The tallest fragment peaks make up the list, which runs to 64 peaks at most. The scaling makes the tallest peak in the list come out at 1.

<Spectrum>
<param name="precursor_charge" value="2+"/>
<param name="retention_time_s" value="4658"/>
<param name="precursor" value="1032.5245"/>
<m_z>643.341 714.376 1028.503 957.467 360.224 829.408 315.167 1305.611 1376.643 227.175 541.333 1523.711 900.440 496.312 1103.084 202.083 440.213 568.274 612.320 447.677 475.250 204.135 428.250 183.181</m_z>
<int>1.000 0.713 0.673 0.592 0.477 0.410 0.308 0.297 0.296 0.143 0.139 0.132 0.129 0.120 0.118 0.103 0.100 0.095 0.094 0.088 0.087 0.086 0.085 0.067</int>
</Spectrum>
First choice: LLSNLFANYAGADAPADK(fo)GK
Conf.: probable, 90%
Next best: none close
Molecular formula: C92H142N24O30 | Calculated monoisotopic mass: 2063.0324 Da | Precursor error: +1.0 ppm | Explained intensity: 91% | Backbone bonds with an ion: 14 of 19 | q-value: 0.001 | Order not fixed by the main ion series: S3-N4, N8-Y9, P15-A16, G19-K20
Fragment assignments:
mz,ion
202.08,SN internal
204.14,y2
227.18,b2
315.17,LSN internal
360.22,y3
428.25,b4
440.21,PADK(fo) internal
475.25,y4
541.33,b5
643.34,y6
714.38,y7
829.41,y8
900.44,y9
957.47,y10
1028.50,y11
1305.61,y13
1376.64,y14
1523.71,y15

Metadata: This sample is of Mus musculus origin. Proteins were subjected to digestion with trypsin. The spectra were recorded on Q Exactive.